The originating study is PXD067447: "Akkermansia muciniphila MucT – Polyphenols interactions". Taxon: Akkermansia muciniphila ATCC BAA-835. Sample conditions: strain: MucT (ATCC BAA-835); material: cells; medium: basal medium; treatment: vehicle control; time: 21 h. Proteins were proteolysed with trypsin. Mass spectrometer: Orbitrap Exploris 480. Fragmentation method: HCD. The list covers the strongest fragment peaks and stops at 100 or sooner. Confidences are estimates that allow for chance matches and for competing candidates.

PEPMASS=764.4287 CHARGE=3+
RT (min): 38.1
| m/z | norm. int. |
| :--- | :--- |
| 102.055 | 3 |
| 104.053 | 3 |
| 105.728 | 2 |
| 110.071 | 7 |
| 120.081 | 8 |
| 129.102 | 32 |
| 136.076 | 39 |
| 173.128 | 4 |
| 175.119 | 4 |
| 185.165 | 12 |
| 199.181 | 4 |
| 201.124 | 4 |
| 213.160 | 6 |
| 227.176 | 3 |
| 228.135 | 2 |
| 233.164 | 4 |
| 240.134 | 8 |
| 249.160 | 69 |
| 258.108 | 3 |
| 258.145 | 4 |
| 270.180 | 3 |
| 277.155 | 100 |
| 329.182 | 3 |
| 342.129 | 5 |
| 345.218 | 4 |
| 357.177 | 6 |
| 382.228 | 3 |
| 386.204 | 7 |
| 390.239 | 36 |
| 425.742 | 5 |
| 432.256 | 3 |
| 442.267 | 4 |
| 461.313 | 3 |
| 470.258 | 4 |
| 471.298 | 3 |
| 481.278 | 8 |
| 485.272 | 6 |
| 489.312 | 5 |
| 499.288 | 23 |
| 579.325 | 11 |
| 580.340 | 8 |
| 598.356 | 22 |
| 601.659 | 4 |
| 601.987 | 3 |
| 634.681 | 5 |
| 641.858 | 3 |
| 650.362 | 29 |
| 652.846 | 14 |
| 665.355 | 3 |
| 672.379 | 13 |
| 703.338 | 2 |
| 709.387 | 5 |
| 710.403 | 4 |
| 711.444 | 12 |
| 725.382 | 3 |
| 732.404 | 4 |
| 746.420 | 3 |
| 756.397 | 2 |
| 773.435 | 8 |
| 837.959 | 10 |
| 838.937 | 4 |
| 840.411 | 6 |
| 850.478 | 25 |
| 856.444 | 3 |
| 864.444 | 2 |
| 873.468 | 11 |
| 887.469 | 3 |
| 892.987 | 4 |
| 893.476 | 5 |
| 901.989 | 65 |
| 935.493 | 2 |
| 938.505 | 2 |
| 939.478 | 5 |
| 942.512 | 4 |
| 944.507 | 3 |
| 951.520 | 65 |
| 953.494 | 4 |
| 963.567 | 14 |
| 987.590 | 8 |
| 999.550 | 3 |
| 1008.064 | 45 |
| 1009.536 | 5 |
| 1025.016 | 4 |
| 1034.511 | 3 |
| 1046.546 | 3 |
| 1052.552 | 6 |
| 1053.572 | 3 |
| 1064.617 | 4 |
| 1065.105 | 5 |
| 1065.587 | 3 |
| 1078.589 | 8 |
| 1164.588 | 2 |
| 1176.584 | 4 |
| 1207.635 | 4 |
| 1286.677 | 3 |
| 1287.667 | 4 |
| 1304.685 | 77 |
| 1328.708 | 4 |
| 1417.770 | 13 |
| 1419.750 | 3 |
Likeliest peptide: YLIVGAEKLPEDLSIAFREK (very high)
Modified residues: none
Chemical formula: C106H171N25O31
Precursor mass error: +3.0 ppm
From protein: AMP-dependent synthetase and ligase (Amuc_1720, B2UMI2)
Location: 465-484
Observed mass: 2290.264 Da
Order not fixed by the main ion series: Y1-L2, R18-K20
Labelled peaks: immonium E at 102.06, immonium F at 120.08, y1-H2O at 129.10, immonium Y at 136.08, int(LS-CO) at 173.13, int(IV-CO) at 185.17, int(LI-CO) at 199.18, int(LS) at 201.12, int(IV) at 213.16, int(LI) at 227.18, int(VGA) at 228.14, a2 at 249.16, int(GAE) at 258.11, y2-H2O at 258.15, int(IVG) at 270.18, b2 at 277.16, int(AEK) at 329.18, int(PED) at 342.13, int(VGAE) at 357.18, y6++ at 382.23, int(GAEK) at 386.20, b3 at 390.24, y7++ at 425.74, y3 at 432.26, int(AEKL) at 442.27, a4 at 461.31, b4-H2O at 471.30, b4 at 489.31, y4 at 579.33, y17+++ at 634.68, y5 at 650.36, y11++ at 652.85, y18+++ at 672.38, y12++ at 709.39, b14-NH3++ at 756.40, y13++ at 773.44, y14++ at 837.96, y7 at 850.48, y15++ at 873.47, y16-H2O++ at 892.99, y16-NH3++ at 893.48, y16++ at 901.99, y17-H2O++ at 942.51, y17++ at 951.52, y8 at 963.57, b9 at 987.59, b18-H2O++ at 999.55, y18++ at 1008.06, y9 at 1078.59, y10 at 1207.64, y11-H2O at 1286.68, y11-NH3 at 1287.67, y11 at 1304.69, b12 at 1328.71, y12 at 1417.77